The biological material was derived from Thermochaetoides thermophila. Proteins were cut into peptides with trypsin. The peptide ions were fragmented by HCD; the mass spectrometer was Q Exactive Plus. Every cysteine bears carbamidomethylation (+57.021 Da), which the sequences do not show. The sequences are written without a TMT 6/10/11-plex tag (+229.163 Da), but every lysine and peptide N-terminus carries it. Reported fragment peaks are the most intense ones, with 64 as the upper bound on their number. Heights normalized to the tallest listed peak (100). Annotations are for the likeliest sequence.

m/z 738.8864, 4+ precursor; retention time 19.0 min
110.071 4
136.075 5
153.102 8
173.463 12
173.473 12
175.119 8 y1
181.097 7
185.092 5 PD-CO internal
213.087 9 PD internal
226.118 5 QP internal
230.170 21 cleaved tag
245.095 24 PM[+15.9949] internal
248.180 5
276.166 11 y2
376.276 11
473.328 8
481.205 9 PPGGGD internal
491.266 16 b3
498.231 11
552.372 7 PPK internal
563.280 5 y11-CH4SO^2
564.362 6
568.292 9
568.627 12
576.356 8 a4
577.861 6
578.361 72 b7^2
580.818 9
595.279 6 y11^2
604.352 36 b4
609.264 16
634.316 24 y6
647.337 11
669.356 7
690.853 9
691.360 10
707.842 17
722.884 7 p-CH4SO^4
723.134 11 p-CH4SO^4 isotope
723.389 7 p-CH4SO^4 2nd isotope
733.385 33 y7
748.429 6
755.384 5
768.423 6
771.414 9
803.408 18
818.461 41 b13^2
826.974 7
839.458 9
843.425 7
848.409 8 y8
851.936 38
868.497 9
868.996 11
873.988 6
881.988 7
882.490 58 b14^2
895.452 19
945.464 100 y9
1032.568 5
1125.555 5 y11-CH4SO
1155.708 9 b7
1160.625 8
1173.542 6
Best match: SSSLPPKPPGGGDQPM[+15.9949]PDVGATETR
Chance of being right: 90%
Modified residues: oxidation on M16 | Molecular formula: C120[13C]8H208N32[15N]2O43S | Theoretical neutral mass: 2951.5064 Da | Explained intensity: 60% | Backbone bonds with an ion: 11 of 24 | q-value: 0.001 | Protein match: U2 small nuclear ribonucleoprotein B'-like protein (CTHT_0054050, G0SBL9) | Position in protein: 150-174 | Residues the ladder does not order: S1-S3, P5-K7, P8-D13, P15-M16, G20-E23